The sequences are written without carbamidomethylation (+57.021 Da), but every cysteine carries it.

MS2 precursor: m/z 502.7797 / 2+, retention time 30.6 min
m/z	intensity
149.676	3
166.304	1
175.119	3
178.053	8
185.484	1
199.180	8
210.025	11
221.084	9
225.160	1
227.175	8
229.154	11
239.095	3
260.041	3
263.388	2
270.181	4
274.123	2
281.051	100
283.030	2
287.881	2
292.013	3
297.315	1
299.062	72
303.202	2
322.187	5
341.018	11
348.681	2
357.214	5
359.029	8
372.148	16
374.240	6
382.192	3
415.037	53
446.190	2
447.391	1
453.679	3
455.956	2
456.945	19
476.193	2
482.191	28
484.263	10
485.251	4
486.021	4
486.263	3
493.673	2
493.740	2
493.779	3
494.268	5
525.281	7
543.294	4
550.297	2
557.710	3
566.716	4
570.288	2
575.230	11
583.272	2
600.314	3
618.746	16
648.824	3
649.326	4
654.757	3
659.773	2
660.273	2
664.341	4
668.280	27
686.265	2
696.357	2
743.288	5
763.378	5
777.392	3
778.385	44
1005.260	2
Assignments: 175.119 -> y1; 322.187 -> y2; 550.297 -> y4; 664.341 -> y5; 778.385 -> y6; 227.175 -> b2; 570.288 -> b5; 199.180 -> a2; 493.779 -> precursor-H2O²⁺; 494.268 -> precursor-NH3²⁺
Sequence: LLNNDIFR (fairly high, 90%)
PTMs: none
Matched intensity: 14%
Backbone bonds with an ion: 6 of 7
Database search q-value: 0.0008
Measured neutral mass: 1003.545 Da
Residues the ladder does not order: none

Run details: Taxonomy: Staphylococcus aureus. Sample details: strain: USA300 JE2; material: cells; medium: tryptic soy agar with 100 mM MgCl2; time: 24 h growth; extract: streptavidin enrichment of probe-labelled proteins. Protease for the digest: trypsin. The spectra come from LTQ Orbitrap, and fragmentation was by CID.